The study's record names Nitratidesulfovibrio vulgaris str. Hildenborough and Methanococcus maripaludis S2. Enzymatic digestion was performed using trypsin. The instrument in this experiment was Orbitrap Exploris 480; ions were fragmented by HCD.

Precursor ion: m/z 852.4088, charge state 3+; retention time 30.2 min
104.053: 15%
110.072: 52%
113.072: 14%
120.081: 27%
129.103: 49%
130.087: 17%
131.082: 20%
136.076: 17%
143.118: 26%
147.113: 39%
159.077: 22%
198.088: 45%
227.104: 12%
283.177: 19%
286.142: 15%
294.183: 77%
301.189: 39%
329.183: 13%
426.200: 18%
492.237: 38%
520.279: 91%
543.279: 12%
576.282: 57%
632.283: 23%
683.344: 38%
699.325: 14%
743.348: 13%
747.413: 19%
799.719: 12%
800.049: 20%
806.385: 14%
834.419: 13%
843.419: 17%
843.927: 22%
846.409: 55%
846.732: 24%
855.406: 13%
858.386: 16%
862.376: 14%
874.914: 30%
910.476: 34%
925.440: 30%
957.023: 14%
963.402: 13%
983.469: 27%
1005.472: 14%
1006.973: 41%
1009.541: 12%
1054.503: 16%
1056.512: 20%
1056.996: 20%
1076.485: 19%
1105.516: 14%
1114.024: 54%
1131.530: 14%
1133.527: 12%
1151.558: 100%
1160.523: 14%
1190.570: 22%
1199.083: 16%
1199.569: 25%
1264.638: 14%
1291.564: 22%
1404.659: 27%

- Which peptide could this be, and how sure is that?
  - GTGIDVYTHSEMLPAHYYPEFK, very high

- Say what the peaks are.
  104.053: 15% [Imm-M]
110.072: 52% [Imm-H]
113.072: 14% [?]
120.081: 27% [Imm-F]
129.103: 49% [y1-18]
130.087: 17% [y1-17]
131.082: 20% [a2]
136.076: 17% [Imm-Y]
143.118: 26% [?]
147.113: 39% [y1]
159.077: 22% [b2]
198.088: 45% [b3-18]
227.104: 12% [int. PE]
283.177: 19% [?]
286.142: 15% [int. GID]
294.183: 77% [y2]
301.189: 39% [a4]
329.183: 13% [b4]
426.200: 18% [b5-18]
492.237: 38% [y7^2]
520.279: 91% [y4]
543.279: 12% [b6]
576.282: 57% [y9^2]
632.283: 23% [int. PAHYY]
683.344: 38% [y5]
699.325: 14% [?]
743.348: 13% [?]
747.413: 19% [?]
799.719: 12% [y20^3]
800.049: 20% [y20^3 13C]
806.385: 14% [y13^2]
834.419: 13% [?]
843.419: 17% [?]
843.927: 22% [?]
846.409: 55% [y6]
846.732: 24% [p-17^3]
855.406: 13% [b16^2]
858.386: 16% [?]
862.376: 14% [?]
874.914: 30% [y14^2]
910.476: 34% [?]
925.440: 30% [y15^2]
957.023: 14% [?]
963.402: 13% [?]
983.469: 27% [y7]
1005.472: 14% [?]
1006.973: 41% [y16^2]
1009.541: 12% [?]
1054.503: 16% [y8]
1056.512: 20% [y17^2]
1056.996: 20% [?]
1076.485: 19% [?]
1105.516: 14% [y18-17^2]
1114.024: 54% [y18^2]
1131.530: 14% [b20^2]
1133.527: 12% [?]
1151.558: 100% [y9]
1160.523: 14% [b11]
1190.570: 22% [y20-17^2]
1199.083: 16% [y20^2]
1199.569: 25% [?]
1264.638: 14% [y10]
1291.564: 22% [b12]
1404.659: 27% [b13]